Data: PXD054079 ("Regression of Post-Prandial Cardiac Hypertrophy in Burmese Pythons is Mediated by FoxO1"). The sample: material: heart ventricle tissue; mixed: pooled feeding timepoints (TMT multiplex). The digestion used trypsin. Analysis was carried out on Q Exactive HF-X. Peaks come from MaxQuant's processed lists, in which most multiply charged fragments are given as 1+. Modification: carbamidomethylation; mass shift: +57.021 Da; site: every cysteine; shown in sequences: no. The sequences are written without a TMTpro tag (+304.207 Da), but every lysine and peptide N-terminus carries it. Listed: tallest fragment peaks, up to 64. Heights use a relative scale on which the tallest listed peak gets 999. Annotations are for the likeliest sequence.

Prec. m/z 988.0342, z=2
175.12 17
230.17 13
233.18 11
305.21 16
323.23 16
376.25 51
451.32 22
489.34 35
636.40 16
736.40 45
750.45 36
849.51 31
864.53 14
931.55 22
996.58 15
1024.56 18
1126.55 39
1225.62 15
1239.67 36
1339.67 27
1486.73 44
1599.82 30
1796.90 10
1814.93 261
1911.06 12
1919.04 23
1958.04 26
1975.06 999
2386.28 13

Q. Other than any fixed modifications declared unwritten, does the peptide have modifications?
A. No reportable modification.

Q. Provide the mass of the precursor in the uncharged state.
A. Evaluating 2 × (m/z − 1.00728) gives 1974.054 Da.

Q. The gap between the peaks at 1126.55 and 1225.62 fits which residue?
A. The two peaks differ by 99.07; this matches valine (V), residue mass 99.07.

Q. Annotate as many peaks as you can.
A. 175.12 = y1 +R, 736.40 = y6, 1126.55 = y10, 1225.62 = y11 +V, 1339.67 = y12 +N, 1486.73 = y13 +F, 1599.82 = y14 +I, 376.25 = b1 +A, 489.34 = b2 +I, 636.40 = b3 +F, 750.45 = b4 +N, 849.51 = b5 +V, 996.58 = b6 +F, 1239.67 = b9 +GGE, 1975.06 = precursor, 305.21 = whole tag

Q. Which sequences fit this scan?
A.
1. AIFNVFGGEPLSYTR, almost certain, 99%

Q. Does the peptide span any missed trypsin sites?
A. Count: 0.